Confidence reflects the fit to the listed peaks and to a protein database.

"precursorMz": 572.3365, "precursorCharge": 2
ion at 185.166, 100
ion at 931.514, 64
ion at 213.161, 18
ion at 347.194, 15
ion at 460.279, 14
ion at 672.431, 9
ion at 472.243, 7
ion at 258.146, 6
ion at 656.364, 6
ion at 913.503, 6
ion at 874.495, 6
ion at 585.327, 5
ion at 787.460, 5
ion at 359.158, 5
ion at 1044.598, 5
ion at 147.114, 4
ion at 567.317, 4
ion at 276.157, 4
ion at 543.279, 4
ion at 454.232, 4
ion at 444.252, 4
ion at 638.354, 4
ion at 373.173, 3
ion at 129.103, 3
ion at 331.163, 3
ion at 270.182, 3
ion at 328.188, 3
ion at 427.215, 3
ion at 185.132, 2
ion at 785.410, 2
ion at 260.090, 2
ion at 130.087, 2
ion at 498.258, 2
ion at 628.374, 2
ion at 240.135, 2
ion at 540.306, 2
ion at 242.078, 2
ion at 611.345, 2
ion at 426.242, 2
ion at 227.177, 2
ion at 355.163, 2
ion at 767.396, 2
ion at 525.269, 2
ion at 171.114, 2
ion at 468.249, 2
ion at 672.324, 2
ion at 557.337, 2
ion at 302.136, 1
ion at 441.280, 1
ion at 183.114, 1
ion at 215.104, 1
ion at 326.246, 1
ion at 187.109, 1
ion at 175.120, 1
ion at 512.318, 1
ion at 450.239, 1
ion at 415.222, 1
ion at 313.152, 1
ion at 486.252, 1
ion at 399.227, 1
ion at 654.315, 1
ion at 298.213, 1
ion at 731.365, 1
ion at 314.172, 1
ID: VIGSDVLLAEK
Probability correct: 0.98
Elemental formula: C51H90N12O17
Monoisotopic mass: 1142.6547 Da
Matched intensity: 81%
Cleavages seen: 9 of 10
Source protein: TBC1 domain family member 25 (TBC1D25, Q3MII6)
Position in protein: 144-154
Assigned peaks:
| m/z | ion |
|---|---|
| 185.166 | a2 |
| 931.514 | y9 |
| 213.161 | b2 |
| 347.194 | y3 |
| 460.279 | y4 |
| 672.431 | y6 |
| 472.243 | b5 |
| 258.146 | y2-H2O |
| 913.503 | y9-H2O |
| 874.495 | y8 |
| 787.460 | y7 |
| 359.158 | internal GSDV |
| 1044.598 | y10 |
| 147.114 | y1 |
| 276.157 | y2 |
| 454.232 | b5-H2O |
| 373.173 | internal IGSD |
| 129.103 | y1-H2O |
| 270.182 | b3 |
| 328.188 | internal DVL |
| 260.090 | internal GSD |
| 130.087 | y1-NH3 |
| 242.078 | internal GSD-H2O |
| 227.177 | internal LL |
| 171.114 | internal IG |
| 302.136 | internal SDV |
| 215.104 | internal DV |
| 326.246 | internal VLL |
| 187.109 | internal DV-CO |
| 415.222 | internal SDVL |
| 298.213 | internal LLA |
| 314.172 | internal LAE |

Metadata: Derived from Homo sapiens. The data were collected using HCD fragmentation.